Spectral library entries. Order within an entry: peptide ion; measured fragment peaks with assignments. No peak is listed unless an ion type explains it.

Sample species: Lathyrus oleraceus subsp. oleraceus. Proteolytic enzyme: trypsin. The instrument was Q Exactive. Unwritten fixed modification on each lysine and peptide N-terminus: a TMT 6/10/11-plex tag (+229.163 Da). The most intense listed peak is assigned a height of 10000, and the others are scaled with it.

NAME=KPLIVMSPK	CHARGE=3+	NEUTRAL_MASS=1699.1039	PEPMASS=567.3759
Mass | RA | label
:--- | :--- | :---
1227.787 | 625 | b7
1140.754 | 1173 | b6
1113.687 | 1194 | y8
1009.719 | 4525 | b5
981.723 | 1203 | a5
910.650 | 8353 | b4
882.656 | 7006 | a4
797.566 | 10000 | b3
790.469 | 1943 | y5
769.569 | 8616 | a3
691.401 | 2819 | y4
684.482 | 1447 | b2
587.428 | 5713 | b1
560.361 | 2861 | y3
559.433 | 5200 | a1
542.350 | 333 | y3-H2O
473.329 | 9399 | y2
423.296 | 346 | internal PLIV
376.276 | 3486 | y1
324.228 | 1010 | internal PLI
230.170 | 9141 | intact tag
211.144 | 1716 | internal PL
183.149 | 920 | internal PL-CO
Probability correct: 99%